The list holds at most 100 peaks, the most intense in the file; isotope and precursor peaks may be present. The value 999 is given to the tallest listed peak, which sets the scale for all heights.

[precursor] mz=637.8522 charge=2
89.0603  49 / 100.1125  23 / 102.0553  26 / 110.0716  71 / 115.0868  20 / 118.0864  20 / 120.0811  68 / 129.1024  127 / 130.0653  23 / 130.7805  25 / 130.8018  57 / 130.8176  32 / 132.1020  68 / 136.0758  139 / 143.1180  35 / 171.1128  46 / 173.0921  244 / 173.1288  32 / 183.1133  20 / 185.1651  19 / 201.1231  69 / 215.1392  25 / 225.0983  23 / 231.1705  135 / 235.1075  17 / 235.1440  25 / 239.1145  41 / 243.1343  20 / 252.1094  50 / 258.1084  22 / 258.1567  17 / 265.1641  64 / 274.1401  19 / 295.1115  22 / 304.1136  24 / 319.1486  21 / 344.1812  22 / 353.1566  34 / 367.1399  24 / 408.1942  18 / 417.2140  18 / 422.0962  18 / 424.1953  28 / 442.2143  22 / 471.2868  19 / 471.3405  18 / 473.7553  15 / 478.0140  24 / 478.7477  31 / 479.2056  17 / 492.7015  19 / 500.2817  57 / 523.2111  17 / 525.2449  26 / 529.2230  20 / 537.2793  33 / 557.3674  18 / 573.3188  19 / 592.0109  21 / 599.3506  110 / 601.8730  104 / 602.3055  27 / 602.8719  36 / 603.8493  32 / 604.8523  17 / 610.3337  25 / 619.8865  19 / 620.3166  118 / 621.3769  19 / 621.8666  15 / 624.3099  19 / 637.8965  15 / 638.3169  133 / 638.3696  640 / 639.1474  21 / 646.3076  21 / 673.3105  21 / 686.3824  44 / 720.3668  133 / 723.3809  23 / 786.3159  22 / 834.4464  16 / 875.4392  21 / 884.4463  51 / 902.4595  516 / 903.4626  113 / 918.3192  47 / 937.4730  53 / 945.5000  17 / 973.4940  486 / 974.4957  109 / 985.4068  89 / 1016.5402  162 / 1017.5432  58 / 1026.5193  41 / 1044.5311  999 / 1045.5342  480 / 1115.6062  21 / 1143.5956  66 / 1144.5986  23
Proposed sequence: TRIEVSTDAAVL (prob. 99%)
Precursor error: +1.6 ppm
Intensity explained: 52%
Bond coverage: 8 of 11
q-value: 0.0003
Taxon: Homo sapiens
Order taken from the database: T1-R2, I3-E4, T7-D8
Ions assigned: y1 +L at 132.1020, y2 +V at 231.1705, b2 +TR at 258.1567, b4 +IE at 500.2817, b5 +V at 599.3506, b6 +S at 686.3824, b8 +TD at 902.4595, b9 +A at 973.4940, b10 +A at 1044.5311, b11 +V at 1143.5956, b8-H2O at 884.4463, b10-H2O at 1026.5193, a9 at 945.5000, a10 at 1016.5402, a11 at 1115.6062, int AV-CO at 143.1180, int AV at 171.1128, int IE-CO at 215.1392, int IE at 243.1343, int DAA at 258.1084, int STD at 304.1136, Imm-E at 102.0553, b8 M+1 at 903.4626, b9 M+1 at 974.4957, a10 M+1 at 1017.5432, b10 M+1 at 1045.5342, b11 M+1 at 1144.5986

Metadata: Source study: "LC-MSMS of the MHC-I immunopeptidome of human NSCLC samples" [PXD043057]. The sample comes from Homo sapiens. Sample details: material: lung tumor tissue; clinical group: non-small cell lung carcinoma; extract: MHC class I immunoprecipitation (W6/32), eluted peptides. Data were acquired on peptides that had not been treated with a protease. Mass spectrometer: orbitrap.